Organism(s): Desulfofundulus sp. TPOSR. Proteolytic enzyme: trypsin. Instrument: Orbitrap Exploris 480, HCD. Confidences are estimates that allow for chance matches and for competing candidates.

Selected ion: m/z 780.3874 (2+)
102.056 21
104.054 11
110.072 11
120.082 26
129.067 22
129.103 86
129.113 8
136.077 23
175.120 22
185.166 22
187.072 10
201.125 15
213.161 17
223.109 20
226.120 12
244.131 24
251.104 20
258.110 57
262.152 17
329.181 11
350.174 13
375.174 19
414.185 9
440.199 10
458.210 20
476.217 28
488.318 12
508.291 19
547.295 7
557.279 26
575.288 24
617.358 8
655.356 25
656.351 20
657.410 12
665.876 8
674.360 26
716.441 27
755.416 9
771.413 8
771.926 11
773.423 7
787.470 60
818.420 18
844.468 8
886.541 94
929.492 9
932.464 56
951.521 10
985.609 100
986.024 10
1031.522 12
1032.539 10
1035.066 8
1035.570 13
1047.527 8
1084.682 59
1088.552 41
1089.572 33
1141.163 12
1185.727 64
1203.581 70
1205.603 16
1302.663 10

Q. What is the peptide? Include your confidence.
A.
1) AGEVDGVNYFFVSR (0.90)

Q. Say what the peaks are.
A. y10 1203.581, b3 258.110, y7 932.464, y9 1088.552, F immonium 120.082, YFFV internal 557.279, y5 655.356, Y immonium 136.077, b2 129.067, y1 175.120, E immonium 102.056, YFF internal 458.210, y4 508.291, y6 818.420, y2 262.152, y8 1031.522, y11 1302.663, R immonium 129.113
Likely co-fragmented peptide: MDKTVVVAVETLVR [z=2] - b3 375.174, b4 476.217, y4 488.318, b5 575.288, b6 674.360, b7 773.423, y7 787.470, b8 844.468, y8 886.541, y9 985.609, y10 1084.682, y11 1185.727